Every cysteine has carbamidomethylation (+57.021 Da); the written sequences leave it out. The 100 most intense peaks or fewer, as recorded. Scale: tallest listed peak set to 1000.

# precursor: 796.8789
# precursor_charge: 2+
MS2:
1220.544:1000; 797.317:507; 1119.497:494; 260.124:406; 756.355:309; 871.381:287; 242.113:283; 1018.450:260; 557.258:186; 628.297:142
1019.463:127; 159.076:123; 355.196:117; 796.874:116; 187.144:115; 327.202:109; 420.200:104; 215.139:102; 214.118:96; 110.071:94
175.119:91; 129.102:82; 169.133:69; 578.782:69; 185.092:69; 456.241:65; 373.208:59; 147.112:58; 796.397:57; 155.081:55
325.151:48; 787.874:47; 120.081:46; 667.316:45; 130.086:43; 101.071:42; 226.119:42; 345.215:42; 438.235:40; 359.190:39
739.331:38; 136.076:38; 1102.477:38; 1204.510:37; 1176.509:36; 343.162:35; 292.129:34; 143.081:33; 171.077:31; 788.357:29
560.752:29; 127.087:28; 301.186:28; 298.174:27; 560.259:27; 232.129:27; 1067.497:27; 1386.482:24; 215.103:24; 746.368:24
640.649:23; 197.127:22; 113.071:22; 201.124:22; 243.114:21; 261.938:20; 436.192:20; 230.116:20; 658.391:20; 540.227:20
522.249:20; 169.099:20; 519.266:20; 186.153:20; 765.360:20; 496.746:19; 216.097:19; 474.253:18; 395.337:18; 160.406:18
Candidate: TGTITTFDQAHNMR - secure, 99%
Formula: C66H105N21O23S; Mass error: +1.2 ppm; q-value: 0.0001; From protein: Elongation factor 2b (eef2b, Q6P3J5); Position in protein: 482-495; Protein's organism: Danio rerio; Precursor neutral mass: 1591.743 Da; Order not shown by the fragments: T1-G2, N12-M13
Fragment matches:
immonium Q 101.071
immonium H 110.071
immonium F 120.081
b2 159.076
y1 175.119
internal TI-CO 187.144
internal TI-H2O 197.127
internal TI 215.139
a3 232.129
b3-H2O 242.113
b3-H2O M+1 243.114
b3 260.124
a4 345.215
b4-H2O 355.196
b4 373.208
y3 420.200
y7(2+) 436.192
b5-H2O 456.241
b5 474.253
y4-NH3 540.227
y4 557.258
y9(2+) 560.259
y5 628.297
y11(2+) 667.316
y6-NH3 739.331
y6 756.355
precursor-H2O(2+) 787.874
precursor-NH3(2+) 788.357
precursor(2+) 796.874
y7 871.381
y8 1018.450
y9-NH3 1102.477
y9 1119.497
y10 1220.544

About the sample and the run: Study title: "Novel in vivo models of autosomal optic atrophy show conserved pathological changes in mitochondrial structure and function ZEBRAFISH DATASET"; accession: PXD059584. Sample origin: Danio rerio. Recorded for this sample: material: larval heads. The peptides result from digestion with trypsin. For these measurements the instrument was Q Exactive. Note that fragments of known charge are reported as if singly charged.